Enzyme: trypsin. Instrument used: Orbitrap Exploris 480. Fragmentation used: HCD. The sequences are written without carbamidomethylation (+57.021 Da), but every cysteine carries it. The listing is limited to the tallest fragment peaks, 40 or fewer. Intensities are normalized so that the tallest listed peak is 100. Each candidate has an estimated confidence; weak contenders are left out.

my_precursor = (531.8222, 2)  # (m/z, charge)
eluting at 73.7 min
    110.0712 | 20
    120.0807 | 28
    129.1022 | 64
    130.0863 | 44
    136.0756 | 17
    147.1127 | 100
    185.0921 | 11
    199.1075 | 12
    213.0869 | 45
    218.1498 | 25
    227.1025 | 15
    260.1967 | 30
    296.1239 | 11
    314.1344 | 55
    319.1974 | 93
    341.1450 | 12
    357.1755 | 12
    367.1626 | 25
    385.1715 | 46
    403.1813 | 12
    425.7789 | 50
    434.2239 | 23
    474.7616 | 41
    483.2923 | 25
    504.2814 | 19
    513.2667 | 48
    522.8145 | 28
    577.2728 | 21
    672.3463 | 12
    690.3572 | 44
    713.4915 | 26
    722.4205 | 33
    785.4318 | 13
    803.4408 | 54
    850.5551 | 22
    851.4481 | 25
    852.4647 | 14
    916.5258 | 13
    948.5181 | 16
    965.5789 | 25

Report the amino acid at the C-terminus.
K, that is, lysine.

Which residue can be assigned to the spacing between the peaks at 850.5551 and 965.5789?
That is a gap of 115.0238, so it matches aspartate (D) (residue mass 115.0269).

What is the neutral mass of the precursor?
Neutral mass = 2 × (m/z − 1.00728) = 1061.630 Da.

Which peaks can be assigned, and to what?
[(147.1127, "y(1)"), (129.1022, "y(1)-H2O"), (803.4408, "b(7)"), (425.7789, "y(7)(2+)"), (213.0869, "b(2)"), (130.0863, "y(1)-NH3"), (690.3572, "b(6)"), (260.1967, "y(2)"), (522.8145, "prec-H2O(2+)"), (713.4915, "y(6)"), (483.2923, "y(8)(2+)"), (965.5789, "y(8)"), (850.5551, "y(7)"), (577.2728, "b(5)"), (110.0712, "imm H"), (785.4318, "b(7)-H2O"), (916.5258, "b(8)"), (672.3463, "b(6)-H2O"), (185.0921, "a(2)")]

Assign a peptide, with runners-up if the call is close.
PDHNLLLIK
Reliability: high

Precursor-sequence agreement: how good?
The theoretical value, m/z 531.8189, yields a relative error of +6.1 ppm.

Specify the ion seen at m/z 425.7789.
What appears at m/z 425.7789 is y(7)(2+), namely the last 7 residues (HNLLLIK), charge 2+.